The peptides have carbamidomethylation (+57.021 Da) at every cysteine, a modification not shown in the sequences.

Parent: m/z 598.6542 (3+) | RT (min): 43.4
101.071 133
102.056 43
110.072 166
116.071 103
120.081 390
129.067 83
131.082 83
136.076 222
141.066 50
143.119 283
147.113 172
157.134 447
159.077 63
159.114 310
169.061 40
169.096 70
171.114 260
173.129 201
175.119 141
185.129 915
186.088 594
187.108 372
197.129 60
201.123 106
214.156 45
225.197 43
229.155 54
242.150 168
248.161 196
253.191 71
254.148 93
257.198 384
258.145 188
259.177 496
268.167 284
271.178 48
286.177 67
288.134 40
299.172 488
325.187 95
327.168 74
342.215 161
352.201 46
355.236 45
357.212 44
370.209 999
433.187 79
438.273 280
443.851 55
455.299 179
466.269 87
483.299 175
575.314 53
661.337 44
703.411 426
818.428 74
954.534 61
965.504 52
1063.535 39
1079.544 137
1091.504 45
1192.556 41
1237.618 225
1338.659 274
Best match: VSVAVTGTNFDIRGETK
Posterior probability: 0.99
PTMs: none | Elemental formula: C77H128N22O27 | Share of listed intensity explained: 31% | Backbone bonds with an ion: 10 of 16 | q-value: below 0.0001 | Residues whose order the peaks leave open: V1-S2, G7-T8, F10-D11, I12-E15
Annotation: y6 = 703.411; imm. F = 120.081; b2 = 187.108; a2 = 159.114; b3-H2O = 268.167; b5-H2O = 438.273; y12 = 1338.659; y11 = 1237.618; y2 = 248.161; internal-SVA = 258.145; y1 = 147.113; y9 = 1079.544; y2-NH3 2+ = 116.071; b2-H2O = 169.096; b3 = 286.177; y8 = 965.504; b4 = 357.212; imm. E = 102.056

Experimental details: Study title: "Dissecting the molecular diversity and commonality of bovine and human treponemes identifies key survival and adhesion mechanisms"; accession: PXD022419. The sample: material: cell pellet. Protease used: trypsin. For these measurements the instrument was Q Exactive.